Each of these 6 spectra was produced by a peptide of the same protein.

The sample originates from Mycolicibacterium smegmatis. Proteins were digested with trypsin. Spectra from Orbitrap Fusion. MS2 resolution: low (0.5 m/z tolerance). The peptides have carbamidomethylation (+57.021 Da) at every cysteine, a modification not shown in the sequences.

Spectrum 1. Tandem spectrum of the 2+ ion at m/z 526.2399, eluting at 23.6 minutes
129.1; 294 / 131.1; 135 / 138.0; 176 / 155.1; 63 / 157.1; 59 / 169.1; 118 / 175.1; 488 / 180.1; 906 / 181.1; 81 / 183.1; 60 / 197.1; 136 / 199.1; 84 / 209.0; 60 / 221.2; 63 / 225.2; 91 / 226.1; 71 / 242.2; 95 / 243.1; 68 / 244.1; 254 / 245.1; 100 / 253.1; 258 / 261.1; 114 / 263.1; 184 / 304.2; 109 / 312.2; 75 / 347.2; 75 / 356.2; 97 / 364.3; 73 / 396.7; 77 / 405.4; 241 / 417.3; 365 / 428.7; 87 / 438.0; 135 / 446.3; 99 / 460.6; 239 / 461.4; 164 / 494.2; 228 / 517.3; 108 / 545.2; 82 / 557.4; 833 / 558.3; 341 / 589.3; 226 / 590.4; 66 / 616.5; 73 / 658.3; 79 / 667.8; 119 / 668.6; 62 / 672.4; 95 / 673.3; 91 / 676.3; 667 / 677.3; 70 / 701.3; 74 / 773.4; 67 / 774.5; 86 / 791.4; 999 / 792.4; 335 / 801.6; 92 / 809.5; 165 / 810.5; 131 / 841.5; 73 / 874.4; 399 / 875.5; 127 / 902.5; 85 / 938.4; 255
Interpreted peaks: 157.1 (y1-H2O), 175.1 (y1), 261.1 (b2), 304.2 (y2), 417.3 (y3), 517.3 (prec-H2O 2+), 589.3 (y5), 590.4 (y5 M+1), 658.3 (y6-H2O), 676.3 (y6), 677.3 (y6 M+1), 773.4 (y7-H2O), 791.4 (y7), 792.4 (y7 M+1), 938.4 (y8)
Sequence: IM(+15.99)DSGDLER
Chance of being right: 0.99

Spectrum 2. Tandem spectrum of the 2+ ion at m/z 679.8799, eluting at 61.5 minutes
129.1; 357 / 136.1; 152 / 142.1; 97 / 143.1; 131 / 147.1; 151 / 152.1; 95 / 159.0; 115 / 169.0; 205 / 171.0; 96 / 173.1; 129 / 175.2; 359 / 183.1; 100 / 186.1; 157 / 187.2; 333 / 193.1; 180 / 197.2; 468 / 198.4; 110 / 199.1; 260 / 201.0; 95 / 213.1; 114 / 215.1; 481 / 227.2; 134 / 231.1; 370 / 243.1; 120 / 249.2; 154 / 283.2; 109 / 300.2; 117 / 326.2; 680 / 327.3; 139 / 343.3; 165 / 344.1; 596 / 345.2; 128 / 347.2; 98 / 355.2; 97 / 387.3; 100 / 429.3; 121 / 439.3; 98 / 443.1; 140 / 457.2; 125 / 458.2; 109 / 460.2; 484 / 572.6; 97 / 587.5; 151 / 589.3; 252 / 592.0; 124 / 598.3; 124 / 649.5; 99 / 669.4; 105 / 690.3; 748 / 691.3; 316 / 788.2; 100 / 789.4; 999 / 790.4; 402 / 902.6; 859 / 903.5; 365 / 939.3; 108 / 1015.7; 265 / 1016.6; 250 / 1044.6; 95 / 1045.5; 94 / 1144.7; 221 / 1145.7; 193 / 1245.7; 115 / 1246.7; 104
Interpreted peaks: 175.2 (y1), 187.2 (a2), 197.2 (b2-H2O), 215.1 (b2), 326.2 (b3-H2O), 344.1 (b3), 429.3 (a4), 439.3 (b4-H2O), 457.2 (b4), 460.2 (y4), 589.3 (y5), 669.4 (b6), 690.3 (y6), 691.3 (y6 M+1), 789.4 (y7), 790.4 (y7 M+1), 902.6 (y8), 903.5 (y8 M+1), 1015.7 (y9), 1144.7 (y10), 1145.7 (y10 M+1), 1245.7 (y11), 1246.7 (y11 M+1)
Sequence: ITELLVTEGVER
Chance of being right: 0.99

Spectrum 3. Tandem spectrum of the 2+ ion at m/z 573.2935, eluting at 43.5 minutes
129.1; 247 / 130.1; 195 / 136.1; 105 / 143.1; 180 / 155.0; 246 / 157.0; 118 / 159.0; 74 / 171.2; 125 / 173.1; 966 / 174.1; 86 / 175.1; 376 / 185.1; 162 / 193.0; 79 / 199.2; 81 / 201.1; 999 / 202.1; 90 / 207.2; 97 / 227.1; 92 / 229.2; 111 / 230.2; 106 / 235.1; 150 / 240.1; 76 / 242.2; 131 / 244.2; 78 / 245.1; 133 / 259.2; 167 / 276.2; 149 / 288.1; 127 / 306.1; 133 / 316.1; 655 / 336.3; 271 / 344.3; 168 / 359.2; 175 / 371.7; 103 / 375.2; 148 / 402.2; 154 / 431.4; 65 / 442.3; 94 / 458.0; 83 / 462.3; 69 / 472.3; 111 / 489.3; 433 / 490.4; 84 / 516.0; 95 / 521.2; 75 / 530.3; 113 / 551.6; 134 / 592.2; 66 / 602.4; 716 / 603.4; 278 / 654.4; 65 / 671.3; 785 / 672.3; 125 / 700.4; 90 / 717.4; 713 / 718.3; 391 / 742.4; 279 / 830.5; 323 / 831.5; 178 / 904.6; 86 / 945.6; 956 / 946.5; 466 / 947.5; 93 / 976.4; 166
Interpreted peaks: 157.0 (y1-H2O), 173.1 (a2), 175.1 (y1), 201.1 (b2), 259.2 (y2-NH3), 276.2 (y2), 288.1 (a3), 316.1 (b3), 359.2 (y6 2+), 375.2 (y3), 489.3 (y4), 490.4 (y4 M+1), 602.4 (y5), 603.4 (y5 M+1), 700.4 (y6-NH3), 717.4 (y6), 718.3 (y6 M+1), 830.5 (y7), 831.5 (y7 M+1), 945.6 (y8), 946.5 (y8 M+1)
Sequence: AEDLDINVTR
Chance of being right: 0.99

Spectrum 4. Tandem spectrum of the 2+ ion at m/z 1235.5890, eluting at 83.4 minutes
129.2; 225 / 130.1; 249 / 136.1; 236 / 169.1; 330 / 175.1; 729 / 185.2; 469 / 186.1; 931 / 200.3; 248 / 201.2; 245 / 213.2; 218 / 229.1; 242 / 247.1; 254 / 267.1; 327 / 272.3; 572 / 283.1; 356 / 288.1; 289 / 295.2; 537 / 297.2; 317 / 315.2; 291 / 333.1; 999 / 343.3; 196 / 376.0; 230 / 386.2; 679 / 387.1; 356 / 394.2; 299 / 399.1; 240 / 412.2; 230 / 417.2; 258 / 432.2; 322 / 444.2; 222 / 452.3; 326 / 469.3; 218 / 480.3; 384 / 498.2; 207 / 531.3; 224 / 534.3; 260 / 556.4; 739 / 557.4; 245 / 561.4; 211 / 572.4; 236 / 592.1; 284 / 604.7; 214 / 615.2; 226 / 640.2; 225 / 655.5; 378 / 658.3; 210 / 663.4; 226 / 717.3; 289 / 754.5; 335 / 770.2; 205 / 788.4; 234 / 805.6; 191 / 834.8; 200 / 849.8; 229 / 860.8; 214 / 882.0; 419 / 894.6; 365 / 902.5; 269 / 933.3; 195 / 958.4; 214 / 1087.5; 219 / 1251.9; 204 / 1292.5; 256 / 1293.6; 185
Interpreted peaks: 136.1 (Y immonium), 169.1 (b2-NH3), 175.1 (y1), 186.1 (b2), 272.3 (y2), 315.2 (b3-H2O), 333.1 (b3), 386.2 (y3), 452.3 (a4), 480.3 (b4), 556.4 (y5), 557.4 (y5 M+1), 561.4 (b5-H2O), 655.5 (y6), 754.5 (y7), 788.4 (b7-NH3), 882.0 (y16 2+), 958.4 (y9), 1087.5 (y10)
Sequence: GQFFVEPGQETYEGM(+15.99)VVGINPR
Chance of being right: 0.99

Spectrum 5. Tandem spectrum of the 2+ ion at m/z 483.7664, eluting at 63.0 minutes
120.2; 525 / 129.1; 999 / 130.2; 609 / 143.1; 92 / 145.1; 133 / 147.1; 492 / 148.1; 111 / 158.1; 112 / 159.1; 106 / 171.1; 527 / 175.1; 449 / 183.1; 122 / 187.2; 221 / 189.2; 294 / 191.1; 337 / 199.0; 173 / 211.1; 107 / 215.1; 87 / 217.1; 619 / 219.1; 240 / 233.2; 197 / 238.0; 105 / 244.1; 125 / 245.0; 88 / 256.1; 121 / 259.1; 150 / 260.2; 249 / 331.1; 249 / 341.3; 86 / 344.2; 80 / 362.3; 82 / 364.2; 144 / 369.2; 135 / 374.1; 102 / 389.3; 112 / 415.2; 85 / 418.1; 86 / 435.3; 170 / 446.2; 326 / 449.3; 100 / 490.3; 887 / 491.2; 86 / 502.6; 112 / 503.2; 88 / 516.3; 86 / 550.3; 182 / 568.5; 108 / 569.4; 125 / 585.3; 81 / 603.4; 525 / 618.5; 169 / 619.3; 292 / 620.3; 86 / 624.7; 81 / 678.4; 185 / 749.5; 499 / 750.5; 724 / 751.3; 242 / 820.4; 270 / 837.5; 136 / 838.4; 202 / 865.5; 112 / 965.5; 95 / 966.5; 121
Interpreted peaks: 120.2 (F immonium), 158.1 (y1-NH3), 175.1 (y1), 189.2 (a2), 199.0 (b2-H2O), 217.1 (b2), 259.1 (y2-NH3), 364.2 (b3), 389.3 (y3), 490.3 (y4), 491.2 (y4 M+1), 550.3 (a5), 603.4 (y5), 750.5 (y6), 865.5 (y7)
Sequence: TDFLTLTR
Chance of being right: 0.99

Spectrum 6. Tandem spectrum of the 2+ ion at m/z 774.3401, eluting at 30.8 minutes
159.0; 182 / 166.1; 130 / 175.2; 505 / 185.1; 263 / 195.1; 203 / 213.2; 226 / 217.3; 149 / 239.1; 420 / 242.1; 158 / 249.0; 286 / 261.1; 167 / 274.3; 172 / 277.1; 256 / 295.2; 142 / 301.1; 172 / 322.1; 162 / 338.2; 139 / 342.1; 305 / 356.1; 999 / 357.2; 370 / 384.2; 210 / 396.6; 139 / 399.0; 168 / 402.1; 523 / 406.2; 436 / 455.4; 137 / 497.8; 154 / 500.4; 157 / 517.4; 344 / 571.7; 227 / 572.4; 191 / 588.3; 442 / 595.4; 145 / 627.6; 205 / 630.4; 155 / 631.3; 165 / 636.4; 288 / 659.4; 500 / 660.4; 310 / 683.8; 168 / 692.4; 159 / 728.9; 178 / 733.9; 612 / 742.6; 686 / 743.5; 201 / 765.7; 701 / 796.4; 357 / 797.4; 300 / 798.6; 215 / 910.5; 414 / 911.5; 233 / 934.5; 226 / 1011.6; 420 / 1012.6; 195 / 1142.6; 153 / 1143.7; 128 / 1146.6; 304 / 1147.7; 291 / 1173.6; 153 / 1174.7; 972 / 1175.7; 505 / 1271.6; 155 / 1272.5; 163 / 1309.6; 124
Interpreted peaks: 159.0 (W immonium), 175.2 (y1), 249.0 (a2), 274.3 (y2), 277.1 (b2), 399.0 (y7 2+), 406.2 (b3), 517.4 (y4), 588.3 (y5), 636.4 (y11 2+), 659.4 (y6), 765.7 (prec-H2O 2+), 796.4 (y7), 910.5 (y8), 911.5 (y8 M+1), 1011.6 (y9), 1012.6 (y9 M+1), 1142.6 (y10), 1143.7 (y10 M+1), 1271.6 (y11)
Sequence: M(+15.99)EEMTNHAAGWVR
Chance of being right: 0.99

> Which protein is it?
Large ribosomal subunit assembly factor BipA (typA, I7G6X1).

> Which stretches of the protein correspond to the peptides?
IMDSGDLER (45-53), ITELLVTEGVER (276-287), MEEMTNHAAGWVR (452-464), TDFLTLTR (479-486), GQFFVEPGQETYEGMVVGINPR (533-554), AEDLDINVTR (555-564).

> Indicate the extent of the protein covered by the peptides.
74 of 633 amino acid residues (12%).